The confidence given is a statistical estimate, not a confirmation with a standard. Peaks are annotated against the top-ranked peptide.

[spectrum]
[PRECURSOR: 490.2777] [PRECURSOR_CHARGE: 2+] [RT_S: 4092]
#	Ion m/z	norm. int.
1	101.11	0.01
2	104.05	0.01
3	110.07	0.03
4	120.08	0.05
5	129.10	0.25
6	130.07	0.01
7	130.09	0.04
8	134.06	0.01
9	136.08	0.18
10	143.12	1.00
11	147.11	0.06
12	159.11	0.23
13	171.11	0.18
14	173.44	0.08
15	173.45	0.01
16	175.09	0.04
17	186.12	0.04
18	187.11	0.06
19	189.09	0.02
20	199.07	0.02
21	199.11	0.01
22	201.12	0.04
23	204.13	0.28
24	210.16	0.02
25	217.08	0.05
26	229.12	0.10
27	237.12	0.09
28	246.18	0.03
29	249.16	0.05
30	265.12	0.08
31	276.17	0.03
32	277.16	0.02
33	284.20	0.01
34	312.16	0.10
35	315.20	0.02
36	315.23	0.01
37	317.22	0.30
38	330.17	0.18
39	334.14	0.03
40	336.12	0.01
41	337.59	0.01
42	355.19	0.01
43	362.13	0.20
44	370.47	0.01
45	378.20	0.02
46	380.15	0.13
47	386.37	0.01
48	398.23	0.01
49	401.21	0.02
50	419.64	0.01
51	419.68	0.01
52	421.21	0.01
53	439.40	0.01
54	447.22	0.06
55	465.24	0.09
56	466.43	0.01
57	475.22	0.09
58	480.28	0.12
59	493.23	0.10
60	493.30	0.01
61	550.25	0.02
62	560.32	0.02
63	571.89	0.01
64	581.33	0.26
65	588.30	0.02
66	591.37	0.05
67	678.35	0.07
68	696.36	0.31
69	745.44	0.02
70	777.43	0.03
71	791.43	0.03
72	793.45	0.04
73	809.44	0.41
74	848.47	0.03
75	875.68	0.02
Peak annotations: y1 (147.11) | y2 (204.13) | y3 (317.22) | y4 (480.28) | y5 (581.33) | y6 (696.36) | y7 (809.44) | b2 (171.11) | b3 (284.20) | y1-H2O (129.10) | y1-NH3 (130.09) | y2-H2O (186.12) | y2-NH3 (187.11) | y6-H2O (678.35) | y7-H2O (791.43) | a2 (143.12) | DT-CO internal (189.09) | DT-H2O internal (199.07) | LD-CO internal (201.12) | DT internal (217.08) | LD internal (229.12) | TY-CO internal (237.12) | YL-CO internal (249.16) | TY internal (265.12) | YL internal (277.16) | LDT-H2O internal (312.16) | LDT internal (330.17) | DTY-H2O internal (362.13) | TYL internal (378.20) | DTY internal (380.15) | LDTY internal (493.23) | imm K (101.11) | imm Y (136.08)
Suggested sequence: GILDTYLGK (confidence 99%)
Mods: none | Monoisotopic mass: 978.5386 Da | Precursor mass error: +2.3 ppm | Share of listed intensity explained: 79% | Backbone bonds with an ion: 7 of 8 | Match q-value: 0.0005 | Protein's organism: Homo sapiens | Measured neutral mass: 978.541 Da

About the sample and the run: Material from Homo sapiens was analysed. Take into account that no protease digestion was applied to these peptides. The data come from Orbitrap Fusion.